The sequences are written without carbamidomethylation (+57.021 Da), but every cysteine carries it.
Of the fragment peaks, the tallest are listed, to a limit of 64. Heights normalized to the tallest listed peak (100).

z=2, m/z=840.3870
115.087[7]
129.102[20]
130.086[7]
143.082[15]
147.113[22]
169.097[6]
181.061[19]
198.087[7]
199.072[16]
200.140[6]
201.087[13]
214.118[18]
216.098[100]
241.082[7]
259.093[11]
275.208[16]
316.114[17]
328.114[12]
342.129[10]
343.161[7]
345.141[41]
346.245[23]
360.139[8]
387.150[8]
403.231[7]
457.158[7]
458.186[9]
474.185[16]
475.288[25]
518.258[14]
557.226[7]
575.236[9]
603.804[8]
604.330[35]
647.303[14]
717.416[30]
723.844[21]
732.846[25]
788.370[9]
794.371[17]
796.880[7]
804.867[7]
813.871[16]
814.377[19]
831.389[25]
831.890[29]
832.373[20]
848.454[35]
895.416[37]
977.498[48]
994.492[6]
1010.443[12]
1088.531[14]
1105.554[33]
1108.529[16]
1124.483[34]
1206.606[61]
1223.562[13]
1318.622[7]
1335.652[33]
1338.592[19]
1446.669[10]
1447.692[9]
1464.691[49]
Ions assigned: 147.113 [y1], 275.208 [y2], 346.245 [y3], 475.288 [y4], 604.330 [y5], 717.416 [y6], 848.454 [y7], 977.498 [y8], 1105.554 [y9], 1206.606 [y10], 603.804 [y10^2], 1335.652 [y11], 1464.691 [y12], 732.846 [y12^2], 796.880 [y13^2], 216.098 [b2], 345.141 [b3], 474.185 [b4], 575.236 [b5], 129.102 [y1-H2O], 130.086 [y1-NH3], 1088.531 [y9-NH3], 1318.622 [y11-NH3], 1446.669 [y12-H2O], 723.844 [y12-H2O^2], 788.370 [y13-NH3^2], 198.087 [b2-H2O], 199.072 [b2-NH3], 328.114 [b3-NH3], 457.158 [b4-NH3], 557.226 [b5-H2O], 831.389 [precursor-H2O^2], 200.140 [AK internal], 201.087 [EA internal], 241.082 [EE-H2O internal], 259.093 [EE internal], 342.129 [EET-H2O internal], 360.139 [EET internal], 387.150 [QEE internal], 831.890 [precursor-H2O^2+i]
Top hit: SQEETQEMLEEAKK
P(correct): 90%
Mods: none
Elemental formula: C68H114N18O29S
Theoretical neutral mass: 1678.7720 Da
Mass error: -7.5 ppm

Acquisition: organism=Homo sapiens. For these spectra the fragmentation method was HCD.